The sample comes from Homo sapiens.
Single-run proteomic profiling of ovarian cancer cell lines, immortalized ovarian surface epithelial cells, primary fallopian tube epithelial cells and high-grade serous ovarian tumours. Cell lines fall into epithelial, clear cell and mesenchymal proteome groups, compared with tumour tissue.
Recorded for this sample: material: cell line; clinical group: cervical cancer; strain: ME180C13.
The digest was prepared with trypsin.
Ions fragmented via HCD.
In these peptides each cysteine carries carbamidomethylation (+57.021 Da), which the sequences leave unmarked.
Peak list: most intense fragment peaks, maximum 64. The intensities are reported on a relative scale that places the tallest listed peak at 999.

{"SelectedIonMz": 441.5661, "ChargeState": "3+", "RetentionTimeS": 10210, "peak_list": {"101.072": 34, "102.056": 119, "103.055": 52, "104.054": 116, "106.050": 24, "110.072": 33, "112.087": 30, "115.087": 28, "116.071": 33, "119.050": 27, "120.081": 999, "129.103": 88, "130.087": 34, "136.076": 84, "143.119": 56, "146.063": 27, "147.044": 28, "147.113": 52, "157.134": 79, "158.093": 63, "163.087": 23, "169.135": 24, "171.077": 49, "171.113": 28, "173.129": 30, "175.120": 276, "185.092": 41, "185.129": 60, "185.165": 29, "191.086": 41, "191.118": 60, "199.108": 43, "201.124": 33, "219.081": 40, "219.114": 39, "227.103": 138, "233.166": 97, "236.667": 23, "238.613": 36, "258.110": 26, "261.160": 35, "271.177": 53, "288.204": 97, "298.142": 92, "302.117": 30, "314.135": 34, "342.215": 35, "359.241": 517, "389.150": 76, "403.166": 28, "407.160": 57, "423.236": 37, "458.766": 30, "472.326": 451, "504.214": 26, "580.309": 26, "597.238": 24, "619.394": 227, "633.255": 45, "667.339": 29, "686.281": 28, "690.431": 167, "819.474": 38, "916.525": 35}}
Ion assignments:
y1+ +R	175.12
y2+ +L	288.20
y3+ +A	359.24
y4+ +L	472.33
y4++	236.67
y5+ +F	619.39
y6+ +A	690.43
y7+ +E	819.47
y8+ +P	916.53
y8++	458.77
b2+ +MS	219.08
b4+ +TS	407.16
b5+ +P	504.21
b6+ +E	633.26
y1-NH3+	158.09
y2-NH3+	271.18
y3-NH3+	342.22
b3-H2O+	302.12
b4-H2O+	389.15
b7-H2O+	686.28
a2+	191.09
int. LA-CO	157.13
int. SP	185.09
int. LA	185.13
int. AF-CO	191.12
int. PE-CO	199.11
int. AF	219.11
int. PE	227.10
int. FL-CO	233.17
int. FL	261.16
int. PEA	298.14
int. SPE	314.14
E immonium	102.06
M immonium	104.05
R-NH3 immonium	112.09
F immonium	120.08
Plausible peptides:
1) MSTSPEAFLALR, confident, 99%
PTMs: none
Formula: C58H95N15O18S
Error: +4.9 ppm
Backbone bonds with an ion: 9 of 11
Source protein: DNA-dependent protein kinase catalytic subunit (PRKDC, P78527)
Residues: 3890-3901